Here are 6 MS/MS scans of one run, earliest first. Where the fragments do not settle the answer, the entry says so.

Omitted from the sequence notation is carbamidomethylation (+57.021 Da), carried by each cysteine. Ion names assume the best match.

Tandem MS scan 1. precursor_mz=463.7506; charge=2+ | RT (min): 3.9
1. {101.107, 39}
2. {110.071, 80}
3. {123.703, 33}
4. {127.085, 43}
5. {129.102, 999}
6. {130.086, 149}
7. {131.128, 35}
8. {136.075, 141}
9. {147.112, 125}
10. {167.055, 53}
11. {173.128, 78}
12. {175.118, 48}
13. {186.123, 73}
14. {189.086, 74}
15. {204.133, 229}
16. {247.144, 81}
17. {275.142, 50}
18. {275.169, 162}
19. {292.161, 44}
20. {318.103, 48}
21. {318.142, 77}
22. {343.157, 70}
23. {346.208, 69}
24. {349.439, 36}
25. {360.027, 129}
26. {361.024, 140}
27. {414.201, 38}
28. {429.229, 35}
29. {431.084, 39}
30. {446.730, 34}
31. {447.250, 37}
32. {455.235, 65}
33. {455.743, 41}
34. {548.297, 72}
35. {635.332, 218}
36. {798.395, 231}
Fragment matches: 147.112 = y(1) +K, 548.297 = y(5), 635.332 = y(6) +S, 798.395 = y(7) +Y, 292.161 = b(2) +KY, 129.102 = y(1)-H2O, 130.086 = y(1)-NH3, 101.107 = a(1), 455.235 = precursor-NH3²⁺, 136.075 = immonium Y
Best match: KYSSKADK (prob. 85%) or anything else (prob. 15%)
Calculated monoisotopic mass: 925.4869 Da
Explained intensity: 53%

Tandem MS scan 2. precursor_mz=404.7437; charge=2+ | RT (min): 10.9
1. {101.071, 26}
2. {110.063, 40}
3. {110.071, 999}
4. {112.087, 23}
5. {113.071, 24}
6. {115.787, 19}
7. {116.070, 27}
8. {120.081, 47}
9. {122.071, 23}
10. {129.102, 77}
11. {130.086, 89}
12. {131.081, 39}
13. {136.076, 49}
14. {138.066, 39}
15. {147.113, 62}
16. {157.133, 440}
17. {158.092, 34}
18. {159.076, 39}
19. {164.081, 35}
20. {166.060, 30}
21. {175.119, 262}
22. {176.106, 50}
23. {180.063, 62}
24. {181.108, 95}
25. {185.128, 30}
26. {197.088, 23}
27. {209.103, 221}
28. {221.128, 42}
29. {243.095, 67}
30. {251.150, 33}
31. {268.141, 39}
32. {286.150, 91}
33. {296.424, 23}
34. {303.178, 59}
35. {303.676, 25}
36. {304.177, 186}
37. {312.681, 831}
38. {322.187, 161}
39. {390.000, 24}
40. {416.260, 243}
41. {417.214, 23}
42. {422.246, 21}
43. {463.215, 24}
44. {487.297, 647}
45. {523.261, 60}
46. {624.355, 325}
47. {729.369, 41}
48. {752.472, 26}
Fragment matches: 175.119 = y(1) +R, 303.178 = y(2) +Q, 416.260 = y(3) +I, 487.297 = y(4) +A, 624.355 = y(5) +H, 312.681 = y(5)²⁺, 185.128 = b(2) +AI, 322.187 = b(3) +H, 158.092 = y(1)-NH3, 286.150 = y(2)-NH3, 304.177 = b(3)-H2O, 157.133 = a(2), 181.108 = internal HA-CO, 209.103 = internal HA, 251.150 = internal IH, 101.071 = immonium Q, 110.071 = immonium H, 112.087 = immonium R-NH3
Best match: AIHAIQR (prob. 85%) or anything else (prob. 15%)
Calculated monoisotopic mass: 807.4715 Da
Explained intensity: 80%

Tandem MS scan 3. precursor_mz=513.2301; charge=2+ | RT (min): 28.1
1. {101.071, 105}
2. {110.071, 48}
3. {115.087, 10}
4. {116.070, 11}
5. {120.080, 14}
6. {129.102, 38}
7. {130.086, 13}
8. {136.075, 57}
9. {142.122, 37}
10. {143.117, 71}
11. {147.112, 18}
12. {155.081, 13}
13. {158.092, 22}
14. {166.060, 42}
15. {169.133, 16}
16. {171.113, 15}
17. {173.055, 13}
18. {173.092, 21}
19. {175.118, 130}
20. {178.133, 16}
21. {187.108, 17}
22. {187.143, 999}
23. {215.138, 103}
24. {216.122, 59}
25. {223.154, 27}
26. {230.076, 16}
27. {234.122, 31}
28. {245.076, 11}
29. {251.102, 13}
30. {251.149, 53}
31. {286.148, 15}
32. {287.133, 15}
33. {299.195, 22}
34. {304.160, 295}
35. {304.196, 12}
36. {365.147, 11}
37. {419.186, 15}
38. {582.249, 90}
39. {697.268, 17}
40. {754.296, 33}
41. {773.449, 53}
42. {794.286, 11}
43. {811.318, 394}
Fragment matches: no assignments
Best match: unknown

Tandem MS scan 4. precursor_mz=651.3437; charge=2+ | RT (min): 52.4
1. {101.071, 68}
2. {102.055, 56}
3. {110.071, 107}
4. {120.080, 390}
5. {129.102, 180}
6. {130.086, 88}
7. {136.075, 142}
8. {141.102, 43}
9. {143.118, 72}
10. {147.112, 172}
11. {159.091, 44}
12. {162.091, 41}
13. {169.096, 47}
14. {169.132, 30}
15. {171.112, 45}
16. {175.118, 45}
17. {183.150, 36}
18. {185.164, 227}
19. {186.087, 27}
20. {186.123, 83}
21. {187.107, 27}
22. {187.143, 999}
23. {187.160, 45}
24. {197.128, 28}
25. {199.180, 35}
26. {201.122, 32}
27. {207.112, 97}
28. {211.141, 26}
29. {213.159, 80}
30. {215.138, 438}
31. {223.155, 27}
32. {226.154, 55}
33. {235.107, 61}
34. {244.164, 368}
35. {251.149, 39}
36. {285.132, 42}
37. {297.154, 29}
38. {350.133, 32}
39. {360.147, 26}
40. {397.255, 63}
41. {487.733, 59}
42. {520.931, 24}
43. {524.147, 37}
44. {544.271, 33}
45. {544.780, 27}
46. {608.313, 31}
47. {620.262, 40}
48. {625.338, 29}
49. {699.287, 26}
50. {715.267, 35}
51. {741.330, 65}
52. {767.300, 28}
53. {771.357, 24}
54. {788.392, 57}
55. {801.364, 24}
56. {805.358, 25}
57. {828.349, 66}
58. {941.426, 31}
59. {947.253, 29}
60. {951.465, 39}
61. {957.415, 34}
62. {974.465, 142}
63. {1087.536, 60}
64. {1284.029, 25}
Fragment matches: 147.112 = y(1) +K, 397.255 = y(3) +HI, 625.338 = y(5) +NN, 788.392 = y(6) +Y, 974.465 = y(8) +GE, 487.733 = y(8)²⁺, 1087.536 = y(9) +L, 544.271 = y(9)²⁺, 215.138 = b(2) +TL, 129.102 = y(1)-H2O, 130.086 = y(1)-NH3, 608.313 = y(5)-NH3, 197.128 = b(2)-H2O, 187.143 = a(2), 143.118 = internal LG-CO, 171.112 = internal LG, 223.155 = internal HI-CO, 251.149 = internal HI, 350.133 = internal GEY, 102.055 = immonium E, 110.071 = immonium H, 136.075 = immonium Y
Best match: TLLGEYNNHIK (prob. 85%) or anything else (prob. 15%)
Calculated monoisotopic mass: 1300.6776 Da
Explained intensity: 53%

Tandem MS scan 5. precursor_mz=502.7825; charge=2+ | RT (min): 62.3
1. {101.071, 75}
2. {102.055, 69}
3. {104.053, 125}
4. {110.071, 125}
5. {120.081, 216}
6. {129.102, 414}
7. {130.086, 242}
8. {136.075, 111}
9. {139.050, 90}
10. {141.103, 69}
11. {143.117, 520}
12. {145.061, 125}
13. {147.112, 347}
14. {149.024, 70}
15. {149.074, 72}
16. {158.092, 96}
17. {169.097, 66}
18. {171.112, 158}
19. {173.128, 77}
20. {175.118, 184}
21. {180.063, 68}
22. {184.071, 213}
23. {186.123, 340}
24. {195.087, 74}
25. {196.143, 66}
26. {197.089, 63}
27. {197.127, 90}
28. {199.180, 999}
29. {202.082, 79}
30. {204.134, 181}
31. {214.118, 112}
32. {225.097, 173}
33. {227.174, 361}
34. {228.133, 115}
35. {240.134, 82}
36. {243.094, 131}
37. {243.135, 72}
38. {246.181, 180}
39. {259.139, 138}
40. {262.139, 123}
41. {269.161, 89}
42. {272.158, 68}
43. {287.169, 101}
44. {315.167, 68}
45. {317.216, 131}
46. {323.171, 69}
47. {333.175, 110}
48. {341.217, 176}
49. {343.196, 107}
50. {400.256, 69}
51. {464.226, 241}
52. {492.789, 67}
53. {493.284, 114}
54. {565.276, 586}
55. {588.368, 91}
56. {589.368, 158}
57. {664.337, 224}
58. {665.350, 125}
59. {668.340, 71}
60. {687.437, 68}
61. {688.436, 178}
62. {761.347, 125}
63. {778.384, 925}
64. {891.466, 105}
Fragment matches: 175.118 = y(1) +R, 464.226 = y(4) +GMT, 565.276 = y(5) +T, 664.337 = y(6) +V, 778.384 = y(7) +N, 891.466 = y(8) +L, 227.174 = b(2) +LL, 341.217 = b(3) +N, 158.092 = y(1)-NH3, 259.139 = y(2)-NH3, 199.180 = a(2), 315.167 = internal NVT, 104.053 = immonium M
Best match: LLNVTGMTR (prob. 95%)
Calculated monoisotopic mass: 1003.5485 Da
Explained intensity: 39%

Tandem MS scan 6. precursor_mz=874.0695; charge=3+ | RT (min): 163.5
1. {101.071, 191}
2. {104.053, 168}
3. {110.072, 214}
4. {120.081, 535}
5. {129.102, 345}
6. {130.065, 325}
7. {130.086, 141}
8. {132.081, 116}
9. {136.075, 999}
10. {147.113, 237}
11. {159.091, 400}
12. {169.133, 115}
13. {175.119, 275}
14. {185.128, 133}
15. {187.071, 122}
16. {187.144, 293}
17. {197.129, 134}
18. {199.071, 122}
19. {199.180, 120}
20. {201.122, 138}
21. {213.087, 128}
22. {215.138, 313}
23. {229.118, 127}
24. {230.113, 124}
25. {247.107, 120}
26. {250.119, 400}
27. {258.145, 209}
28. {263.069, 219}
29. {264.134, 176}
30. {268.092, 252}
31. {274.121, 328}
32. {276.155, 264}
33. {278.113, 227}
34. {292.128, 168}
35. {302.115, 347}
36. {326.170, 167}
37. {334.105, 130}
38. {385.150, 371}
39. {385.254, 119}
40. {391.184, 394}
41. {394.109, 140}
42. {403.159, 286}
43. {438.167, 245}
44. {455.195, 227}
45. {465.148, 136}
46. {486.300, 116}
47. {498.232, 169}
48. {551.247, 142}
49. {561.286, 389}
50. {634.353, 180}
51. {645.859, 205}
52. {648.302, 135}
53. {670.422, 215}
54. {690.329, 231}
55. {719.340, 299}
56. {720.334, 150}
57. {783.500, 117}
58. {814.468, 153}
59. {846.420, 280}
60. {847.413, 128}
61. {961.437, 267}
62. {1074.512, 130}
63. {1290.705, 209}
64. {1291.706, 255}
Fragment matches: 147.113 = y(1) +K, 276.155 = y(2) +E, 391.184 = y(3) +D, 561.286 = y(5) +GI, 690.329 = y(6) +E, 846.420 = y(8) +GV, 961.437 = y(9) +D, 292.128 = b(2) +QY, 455.195 = b(3) +Y, 129.102 = y(1)-H2O, 130.086 = y(1)-NH3, 258.145 = y(2)-H2O, 274.121 = b(2)-H2O, 438.167 = b(3)-NH3, 551.247 = b(4)-NH3, 101.071 = a(1), 264.134 = a(2), 394.109 = internal M[+15.9949]MD, 465.148 = internal AM[+15.9949]MD, 104.053 = immonium M, 136.075 = immonium Y
Best match: QYYLLTTQAM[+15.9949]MDAIDGVEGIDEK (prob. 50%) or QYYLLTTQAMM[+15.9949]DAIDGVEGIDEK (prob. 40%)
The peaks do not settle the modification site.

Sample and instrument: The digesting enzyme was trypsin. Run on Q Exactive, fragmented with HCD.